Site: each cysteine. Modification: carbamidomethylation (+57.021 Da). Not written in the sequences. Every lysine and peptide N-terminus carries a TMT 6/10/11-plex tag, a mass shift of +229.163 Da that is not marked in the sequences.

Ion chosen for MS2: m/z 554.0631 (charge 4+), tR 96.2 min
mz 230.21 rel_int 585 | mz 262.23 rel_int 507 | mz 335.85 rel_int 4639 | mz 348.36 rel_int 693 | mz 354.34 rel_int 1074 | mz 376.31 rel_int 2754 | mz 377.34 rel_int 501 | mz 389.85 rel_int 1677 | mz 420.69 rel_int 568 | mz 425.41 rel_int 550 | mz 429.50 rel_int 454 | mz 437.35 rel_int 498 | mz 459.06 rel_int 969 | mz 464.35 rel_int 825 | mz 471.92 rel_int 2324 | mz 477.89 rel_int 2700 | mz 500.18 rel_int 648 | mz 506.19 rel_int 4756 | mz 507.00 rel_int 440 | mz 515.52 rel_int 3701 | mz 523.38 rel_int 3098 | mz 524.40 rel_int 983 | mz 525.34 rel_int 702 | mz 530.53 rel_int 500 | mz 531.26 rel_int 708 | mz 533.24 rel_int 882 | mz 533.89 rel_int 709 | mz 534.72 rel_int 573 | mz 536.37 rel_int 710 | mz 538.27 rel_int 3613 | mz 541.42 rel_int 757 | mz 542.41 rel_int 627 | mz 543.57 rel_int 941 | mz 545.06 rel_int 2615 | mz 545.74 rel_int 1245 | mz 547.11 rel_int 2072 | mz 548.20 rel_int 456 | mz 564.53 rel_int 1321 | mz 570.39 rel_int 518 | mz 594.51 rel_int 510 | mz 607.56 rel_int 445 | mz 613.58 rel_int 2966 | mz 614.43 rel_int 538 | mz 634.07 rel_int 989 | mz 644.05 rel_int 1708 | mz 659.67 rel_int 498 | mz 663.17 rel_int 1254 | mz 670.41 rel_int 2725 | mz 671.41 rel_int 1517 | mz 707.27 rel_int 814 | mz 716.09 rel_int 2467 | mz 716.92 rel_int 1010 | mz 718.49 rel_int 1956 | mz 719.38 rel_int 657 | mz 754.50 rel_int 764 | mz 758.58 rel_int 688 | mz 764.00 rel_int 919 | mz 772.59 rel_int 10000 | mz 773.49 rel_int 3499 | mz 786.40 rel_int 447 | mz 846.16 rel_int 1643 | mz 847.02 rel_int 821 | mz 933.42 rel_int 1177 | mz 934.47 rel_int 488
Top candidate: IINHAAGSHGVSGIFM[+15.9949]K - confident, 99%
Precursor mass error: +1.8 ppm; Share of listed intensity explained: 53%; Bonds covered: 10 of 16; Source protein: Endoplasmic reticulum-Golgi intermediate compartment protein 2 (ERGIC2, Q96RQ1); Protein's organism: Homo sapiens
Ions assigned:
y(2)(2+)	262.23
y(3)(2+)	335.85
b(4)(2+)	354.34
y(1)	376.31
y(1)+i	377.34
b(5)(2+)	389.85
b(6)(2+)	425.41
y(6)(2+)	464.35
b(13)(3+)	477.89
b(14)(3+)	515.52
y(2)	523.38
y(2)+i	524.40
b(15)(3+)	564.53
b(3)	570.39
b(10)(2+)	594.51
b(16)(3+)	613.58
b(11)(2+)	644.05
y(3)	670.41
y(3)+i	671.41
b(13)(2+)	716.09
y(12)(2+)	718.49
b(14)(2+)	772.59
b(15)(2+)	846.16

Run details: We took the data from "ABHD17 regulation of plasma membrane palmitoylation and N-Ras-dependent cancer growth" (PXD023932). The biological source of the sample is Homo sapiens. Experimental condition: strain: OCI-AML3; material: cells. The sample was digested using trypsin. Fragmented using CID. Fragments were measured at unit resolution, so match them within 0.5 m/z.